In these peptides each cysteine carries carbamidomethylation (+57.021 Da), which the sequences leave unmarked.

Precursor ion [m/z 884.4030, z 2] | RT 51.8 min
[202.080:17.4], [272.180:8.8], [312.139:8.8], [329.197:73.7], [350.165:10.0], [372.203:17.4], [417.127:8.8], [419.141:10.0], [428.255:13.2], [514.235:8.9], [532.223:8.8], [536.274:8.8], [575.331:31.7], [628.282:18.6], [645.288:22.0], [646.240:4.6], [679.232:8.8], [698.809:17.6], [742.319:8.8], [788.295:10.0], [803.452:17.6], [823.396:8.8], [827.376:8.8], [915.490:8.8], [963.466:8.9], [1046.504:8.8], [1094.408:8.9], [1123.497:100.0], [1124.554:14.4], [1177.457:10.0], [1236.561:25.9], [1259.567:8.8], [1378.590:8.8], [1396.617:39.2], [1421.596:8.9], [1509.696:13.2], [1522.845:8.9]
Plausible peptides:
#1 NSGLCICCEVFVGPR, almost certain
Modifications: only the fixed ones
Elemental formula: C73H118N22O23S3
Calculated monoisotopic mass: 1766.7902 Da
Error: +0.7 ppm
Intensity explained: 65%
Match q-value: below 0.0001
Protein: Solute carrier family 12 member 1 (Slc12a1, P55014)
Position in protein: 703-717
Protein's organism: Mus musculus
Residues whose order the peaks leave open: G13-R15
Fragment matches: 329.197 (y3), 428.255 (y4), 575.331 (y5), 803.452 (y7), 963.466 (y8), 1123.497 (y9), 1396.617 (y11), 698.809 (y11^2), 1509.696 (y12), 827.376 (y14^2), 202.080 (b2), 532.223 (b5), 1094.408 (b9), 1378.590 (y11-H2O), 628.282 (b6-NH3), 788.295 (b7-NH3), 1421.596 (b12-H2O)

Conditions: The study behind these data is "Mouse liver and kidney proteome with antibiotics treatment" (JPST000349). Source species: Mus musculus. Experimental condition: material: kidney. Digestion of the proteins employed trypsin. Instrument for these spectra: TripleTOF 5600.